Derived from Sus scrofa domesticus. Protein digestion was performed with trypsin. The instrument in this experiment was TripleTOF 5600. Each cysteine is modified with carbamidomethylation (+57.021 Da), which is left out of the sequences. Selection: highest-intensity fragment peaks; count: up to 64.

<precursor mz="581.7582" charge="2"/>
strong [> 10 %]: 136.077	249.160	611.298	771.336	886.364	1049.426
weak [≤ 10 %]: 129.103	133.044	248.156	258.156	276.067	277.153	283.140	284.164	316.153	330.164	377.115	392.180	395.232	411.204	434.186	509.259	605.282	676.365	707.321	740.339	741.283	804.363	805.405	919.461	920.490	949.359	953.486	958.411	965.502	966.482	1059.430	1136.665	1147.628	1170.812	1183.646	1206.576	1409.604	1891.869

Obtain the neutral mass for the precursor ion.
Evaluating 2 × (m/z − 1.00728) gives 1161.502 Da.

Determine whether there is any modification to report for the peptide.
No.

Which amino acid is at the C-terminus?
Lysine, K.

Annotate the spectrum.
mz,ion
248.156,y2
395.232,y3
611.298,y5
771.336,y6
886.364,y7
1049.426,y8
277.153,b2
392.180,b3
129.103,y1-H2O
249.160,a2
276.067,internal DC
377.115,internal CDT
133.044,immonium C(cam)
136.077,immonium Y

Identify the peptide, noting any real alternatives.
IYDCDTFTK - almost certain

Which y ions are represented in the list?
y2, y3, y5, y6, y7 and y8.

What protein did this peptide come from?
EF-hand domain-containing family member C2 (EFHC2, A0A8D1ERK9), residues 167 to 175; the same sequence is also encoded elsewhere (other genes: 5).